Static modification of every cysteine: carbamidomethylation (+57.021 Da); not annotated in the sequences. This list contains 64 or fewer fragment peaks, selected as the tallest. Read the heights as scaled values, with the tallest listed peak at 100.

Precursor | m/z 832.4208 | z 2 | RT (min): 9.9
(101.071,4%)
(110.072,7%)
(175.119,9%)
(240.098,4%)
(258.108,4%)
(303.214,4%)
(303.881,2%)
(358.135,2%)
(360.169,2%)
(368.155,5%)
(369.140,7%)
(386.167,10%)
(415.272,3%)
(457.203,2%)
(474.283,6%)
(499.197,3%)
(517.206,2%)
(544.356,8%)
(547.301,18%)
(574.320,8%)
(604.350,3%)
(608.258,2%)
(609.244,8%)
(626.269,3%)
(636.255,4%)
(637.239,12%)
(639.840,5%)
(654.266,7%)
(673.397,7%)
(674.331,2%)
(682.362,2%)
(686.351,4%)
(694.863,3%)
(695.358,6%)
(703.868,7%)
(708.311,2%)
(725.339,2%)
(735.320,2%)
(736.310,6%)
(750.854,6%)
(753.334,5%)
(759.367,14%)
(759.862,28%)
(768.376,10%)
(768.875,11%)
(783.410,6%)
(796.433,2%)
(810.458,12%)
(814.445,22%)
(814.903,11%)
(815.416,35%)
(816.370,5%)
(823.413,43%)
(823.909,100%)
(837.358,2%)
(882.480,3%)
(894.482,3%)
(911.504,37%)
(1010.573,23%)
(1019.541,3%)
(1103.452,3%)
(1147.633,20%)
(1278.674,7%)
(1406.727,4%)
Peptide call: QEQMHVTHEQIRK
Chance of being right: 99%
Elemental formula: C69H114N24O22S; Theoretical neutral mass: 1662.8260 Da; Precursor error: +0.6 ppm; Intensity explained: 67%; Bonds covered: 10 of 12
Identified fragments: prec-NH3++ = 823.909 | prec-H2O++ = 823.413 | y7 = 911.504 | y8 = 1010.573 | y9 = 1147.633 | b12++ = 759.367 | b5-NH3 = 637.239 | y6 = 810.458 | b3 = 386.167 | y4 = 544.356 | y9++ = 574.320 | y11++ = 703.868 | y5 = 673.397 | y10 = 1278.674 | b3-NH3 = 369.140 | b5 = 654.266 | immonium H = 110.072 | b12-NH3++ = 750.854 | b6-NH3 = 736.310 | y11-NH3++ = 695.358 | y10++ = 639.840 | b6 = 753.334 | b3-H2O = 368.155 | b2 = 258.108 | b5-H2O = 636.255 | b2-H2O = 240.098 | a1 = 101.071 | y2 = 303.214 | y11 = 1406.727 | y11-H2O++ = 694.863 | b9-NH3 = 1103.452 | y7-NH3 = 894.482 | b4-H2O = 499.197 | a5 = 626.269 | b4 = 517.206 | a6 = 725.339 | b6-H2O = 735.320 | b7-NH3 = 837.358

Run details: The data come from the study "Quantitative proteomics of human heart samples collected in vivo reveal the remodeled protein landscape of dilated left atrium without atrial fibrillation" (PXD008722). The sample was prepared from Homo sapiens. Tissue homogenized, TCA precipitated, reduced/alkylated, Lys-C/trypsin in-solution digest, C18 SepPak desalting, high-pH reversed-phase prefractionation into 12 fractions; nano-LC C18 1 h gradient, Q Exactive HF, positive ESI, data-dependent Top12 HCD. Sample conditions: material: right atrium biopsy; clinical group: mitral valve regurgitation; fraction: 7. Digest: trypsin. Fragmentation used: HCD.